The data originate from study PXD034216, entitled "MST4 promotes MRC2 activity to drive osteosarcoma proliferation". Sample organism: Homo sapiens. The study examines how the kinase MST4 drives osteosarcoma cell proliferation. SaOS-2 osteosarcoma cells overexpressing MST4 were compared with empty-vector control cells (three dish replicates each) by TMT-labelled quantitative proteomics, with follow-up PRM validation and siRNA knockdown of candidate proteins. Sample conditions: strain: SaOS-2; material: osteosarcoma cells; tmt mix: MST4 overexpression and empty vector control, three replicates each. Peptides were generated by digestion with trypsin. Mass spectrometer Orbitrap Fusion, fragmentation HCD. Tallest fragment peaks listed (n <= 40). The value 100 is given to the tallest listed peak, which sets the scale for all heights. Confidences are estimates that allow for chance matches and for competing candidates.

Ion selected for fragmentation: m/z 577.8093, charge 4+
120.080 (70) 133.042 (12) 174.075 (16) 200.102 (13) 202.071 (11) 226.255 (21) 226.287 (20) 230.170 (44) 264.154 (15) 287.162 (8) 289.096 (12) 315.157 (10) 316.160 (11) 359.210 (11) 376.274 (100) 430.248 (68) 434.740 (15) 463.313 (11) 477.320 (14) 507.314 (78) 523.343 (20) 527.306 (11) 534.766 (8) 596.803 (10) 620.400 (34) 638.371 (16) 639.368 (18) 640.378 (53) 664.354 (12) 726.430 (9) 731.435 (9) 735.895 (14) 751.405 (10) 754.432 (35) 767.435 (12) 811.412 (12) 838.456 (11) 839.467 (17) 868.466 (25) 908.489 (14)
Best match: (tmt)-EAPLNNFSVAQC(cam)QLMK(tmt) (prob. 99%)
Matched intensity: 66% | Backbone bonds with an ion: 10 of 15 | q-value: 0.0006 | Protein's organism: Homo sapiens | Neutral mass: 2307.208 Da
Assigned peaks: 120.080 F immonium | 133.042 C(cam) immonium | 200.102 internal AQ | 230.170 intact tag | 289.096 internal QC(cam) | 359.210 b1 | 376.274 y1 | 430.248 b2 | 507.314 y2 | 527.306 b3 | 620.400 y3 | 640.378 b4 | 726.430 a5 | 731.435 y4-NH3 | 754.432 b5 | 868.466 b6 | 908.489 y5